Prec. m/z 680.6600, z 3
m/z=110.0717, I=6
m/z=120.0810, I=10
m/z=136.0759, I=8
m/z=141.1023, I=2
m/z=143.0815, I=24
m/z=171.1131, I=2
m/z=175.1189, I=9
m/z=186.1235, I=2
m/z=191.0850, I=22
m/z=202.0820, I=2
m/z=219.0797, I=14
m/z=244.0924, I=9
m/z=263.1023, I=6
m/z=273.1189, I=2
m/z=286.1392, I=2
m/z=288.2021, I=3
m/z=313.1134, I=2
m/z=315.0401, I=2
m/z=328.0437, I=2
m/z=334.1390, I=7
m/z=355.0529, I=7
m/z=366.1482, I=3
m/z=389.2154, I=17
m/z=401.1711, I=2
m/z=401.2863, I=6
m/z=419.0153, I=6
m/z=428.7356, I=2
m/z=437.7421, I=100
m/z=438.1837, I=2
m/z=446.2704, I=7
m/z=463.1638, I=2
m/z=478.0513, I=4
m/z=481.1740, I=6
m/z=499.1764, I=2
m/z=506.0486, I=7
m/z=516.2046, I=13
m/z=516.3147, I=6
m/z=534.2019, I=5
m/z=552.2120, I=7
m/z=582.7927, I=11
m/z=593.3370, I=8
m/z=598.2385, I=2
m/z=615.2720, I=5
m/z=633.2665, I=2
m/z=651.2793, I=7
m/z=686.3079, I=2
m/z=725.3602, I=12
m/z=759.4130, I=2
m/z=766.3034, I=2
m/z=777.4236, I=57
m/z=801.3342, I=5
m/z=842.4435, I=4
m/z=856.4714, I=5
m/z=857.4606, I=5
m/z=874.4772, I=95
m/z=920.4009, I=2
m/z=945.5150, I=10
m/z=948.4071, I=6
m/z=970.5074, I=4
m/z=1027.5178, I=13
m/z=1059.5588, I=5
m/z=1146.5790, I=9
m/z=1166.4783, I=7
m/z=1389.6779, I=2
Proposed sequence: SMFDAVDQSNAPPSFGTLR 90%
Molecular formula: C88H134N24O30S
Calculated mass: 2038.9418 Da
Mass error: +8.0 ppm
Matched intensity: 72%
From protein: Apoptosis-stimulating of p53 protein 2 (TP53BP2, Q13625)
Residues: 458-476
Protein's organism: Homo sapiens
Neutral mass: 2038.958 Da
Order not shown by the fragments: S1-M2, P13-S14, G16-T17
Identified fragments:
imm(F) 120.0810
int AV 171.1131
y1 175.1189
y3-H2O²⁺ 186.1235
a2 191.0850
int SN 202.0820
b2 219.0797
int DQ 244.0924
int FD 263.1023
int SNA 273.1189
int DAV 286.1392
y2 288.2021
int FDA 334.1390
b3 366.1482
y7²⁺ 389.2154
y8-H2O²⁺ 428.7356
y8²⁺ 437.7421
y4 446.2704
b4-H2O 463.1638
b4 481.1740
b5-H2O 534.2019
b5 552.2120
y5 593.3370
b6-H2O 633.2665
b6 651.2793
y7-H2O 759.4130
b7 766.3034
y7 777.4236
y8-H2O 856.4714
y8 874.4772
y9 945.5150
y10 1059.5588
y11 1146.5790
b11 1166.4783
y13 1389.6779

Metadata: Species of origin: Homo sapiens. Fragmentation | HCD.